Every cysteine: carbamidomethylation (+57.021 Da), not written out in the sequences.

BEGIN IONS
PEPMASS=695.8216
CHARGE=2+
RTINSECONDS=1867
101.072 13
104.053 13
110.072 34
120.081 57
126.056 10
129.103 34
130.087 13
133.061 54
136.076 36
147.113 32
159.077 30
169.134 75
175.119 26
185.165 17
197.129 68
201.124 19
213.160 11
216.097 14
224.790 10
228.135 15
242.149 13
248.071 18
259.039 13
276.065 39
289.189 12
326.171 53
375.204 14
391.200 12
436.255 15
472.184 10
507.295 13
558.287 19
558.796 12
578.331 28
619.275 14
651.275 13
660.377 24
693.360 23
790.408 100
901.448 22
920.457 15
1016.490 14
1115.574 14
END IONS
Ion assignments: {"Imm-F": 120.081, "y1-18": 129.103, "y1-17": 130.087, "y1": 147.113, "y2-17": 201.124, "a2": 248.071, "b2": 276.065, "y3": 289.189, "int. PVE": 326.171, "y4": 436.255, "b4": 472.184, "y5": 507.295, "y11^2": 558.287, "y6": 578.331, "y7": 693.360, "y8": 790.408, "y9-18": 901.448, "y11": 1115.574}
Ranked matches:
1. DCPVEPN[+0.9840]AAFAAK	99%
PTMs: deamidation on N7
Elemental formula: C60H91N15O21S
Calculated mass: 1389.6235 Da
Cleavages seen: 9 of 12
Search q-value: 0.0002

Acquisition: Protease: trypsin. The fragmentation method was HCD.